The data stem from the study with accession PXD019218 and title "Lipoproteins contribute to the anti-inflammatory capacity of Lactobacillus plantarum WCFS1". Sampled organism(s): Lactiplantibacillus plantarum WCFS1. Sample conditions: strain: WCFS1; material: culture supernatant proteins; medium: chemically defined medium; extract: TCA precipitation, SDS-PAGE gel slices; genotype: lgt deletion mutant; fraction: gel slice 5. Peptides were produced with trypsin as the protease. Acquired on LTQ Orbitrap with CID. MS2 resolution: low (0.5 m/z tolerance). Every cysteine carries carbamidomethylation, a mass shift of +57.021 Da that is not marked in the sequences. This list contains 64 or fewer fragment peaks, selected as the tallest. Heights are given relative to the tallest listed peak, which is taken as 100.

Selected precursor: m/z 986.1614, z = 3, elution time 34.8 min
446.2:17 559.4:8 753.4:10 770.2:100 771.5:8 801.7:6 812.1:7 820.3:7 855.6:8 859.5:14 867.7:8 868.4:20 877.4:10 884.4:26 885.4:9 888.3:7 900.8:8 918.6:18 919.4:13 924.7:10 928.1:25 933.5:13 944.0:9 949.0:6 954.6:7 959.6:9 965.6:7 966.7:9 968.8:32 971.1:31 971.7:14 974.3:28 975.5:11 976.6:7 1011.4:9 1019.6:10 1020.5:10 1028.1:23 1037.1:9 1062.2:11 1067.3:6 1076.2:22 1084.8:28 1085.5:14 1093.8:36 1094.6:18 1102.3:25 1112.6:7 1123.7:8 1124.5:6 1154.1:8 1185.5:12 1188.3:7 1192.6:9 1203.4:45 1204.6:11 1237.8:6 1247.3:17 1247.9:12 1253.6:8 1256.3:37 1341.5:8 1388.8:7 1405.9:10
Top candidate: VDLSKFDISTM[Oxidation]TGQTITMSNPNIGNQK - almost certain
Modifications: oxidation on M11
Calculated mass: 2955.4318 Da
Precursor mass error: +10.3 ppm
Matched intensity: 52%
Backbone bonds with an ion: 12 of 26
Organism: Lactiplantibacillus plantarum
Observed mass: 2955.462 Da
Residues the ladder does not order: V1-I8, S9-M11, G13-I16, P21-N22, G24-N25
Fragment ions:
446.2,y4
559.4,y5
770.2,y7
884.4,y8
971.1,y9
1102.3,y10
1203.4,y11
801.7,y15(2+)
918.6,b8
1253.6,b11
877.4,b16(2+)
928.1,b17(2+)
1037.1,b19(2+)
1093.8,b20(2+)
1256.3,b23(2+)
1341.5,b25(2+)
1405.9,b26(2+)
753.4,y7-NH3
1185.5,y11-H2O
868.4,b16-H2O(2+)
1028.1,b19-H2O(2+)
885.4,y8 iso1
1204.6,y11 iso1